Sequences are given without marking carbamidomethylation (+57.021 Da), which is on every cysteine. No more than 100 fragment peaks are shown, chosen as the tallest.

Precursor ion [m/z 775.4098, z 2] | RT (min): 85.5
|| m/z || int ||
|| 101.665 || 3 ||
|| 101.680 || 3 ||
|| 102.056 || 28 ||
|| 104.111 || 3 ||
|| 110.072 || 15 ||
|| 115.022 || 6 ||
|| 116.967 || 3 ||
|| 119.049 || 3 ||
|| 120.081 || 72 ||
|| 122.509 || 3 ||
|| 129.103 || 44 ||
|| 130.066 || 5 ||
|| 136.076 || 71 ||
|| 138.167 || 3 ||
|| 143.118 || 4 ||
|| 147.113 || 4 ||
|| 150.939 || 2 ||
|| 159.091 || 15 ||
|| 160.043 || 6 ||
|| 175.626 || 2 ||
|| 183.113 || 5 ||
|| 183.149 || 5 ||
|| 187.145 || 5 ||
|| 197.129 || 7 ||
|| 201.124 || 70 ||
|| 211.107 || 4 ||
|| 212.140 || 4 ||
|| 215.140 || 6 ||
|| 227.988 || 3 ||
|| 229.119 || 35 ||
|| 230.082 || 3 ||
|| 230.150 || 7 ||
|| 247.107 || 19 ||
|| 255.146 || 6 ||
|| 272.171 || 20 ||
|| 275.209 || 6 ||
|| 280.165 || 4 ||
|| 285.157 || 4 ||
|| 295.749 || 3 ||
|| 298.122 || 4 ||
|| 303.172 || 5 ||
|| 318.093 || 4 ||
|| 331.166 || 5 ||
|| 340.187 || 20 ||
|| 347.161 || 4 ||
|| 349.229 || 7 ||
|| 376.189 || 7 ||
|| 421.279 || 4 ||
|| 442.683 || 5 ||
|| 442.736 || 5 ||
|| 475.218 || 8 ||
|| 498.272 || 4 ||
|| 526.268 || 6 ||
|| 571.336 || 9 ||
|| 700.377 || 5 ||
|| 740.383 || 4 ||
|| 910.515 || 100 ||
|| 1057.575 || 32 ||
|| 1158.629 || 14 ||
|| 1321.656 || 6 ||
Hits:
  DIYTFPLEWLPR (confidence 99%)
Modifications: none
Calculated mass: 1548.7977 Da
Share of listed intensity explained: 67%
Bonds covered: 7 of 11
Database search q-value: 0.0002
Precursor neutral mass: 1548.805 Da
Assignments:
- y7+, 910.515
- immonium F, 120.081
- immonium Y, 136.076
- a2+, 201.124
- b2+, 229.119
- y8+, 1057.575
- immonium E, 102.056
- internal PLE, 340.187
- y2+, 272.171
- immonium W, 159.091
- y9+, 1158.629
- y4+, 571.336
- b4-H2O+, 475.218
- internal PLEW, 526.268
- y2-NH3+, 255.146
- y5+, 700.377
- b2-H2O+, 211.107

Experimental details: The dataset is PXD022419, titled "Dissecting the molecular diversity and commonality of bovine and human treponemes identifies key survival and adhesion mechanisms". The proteins underwent trypsin digestion. The mass spectrometer was Q Exactive.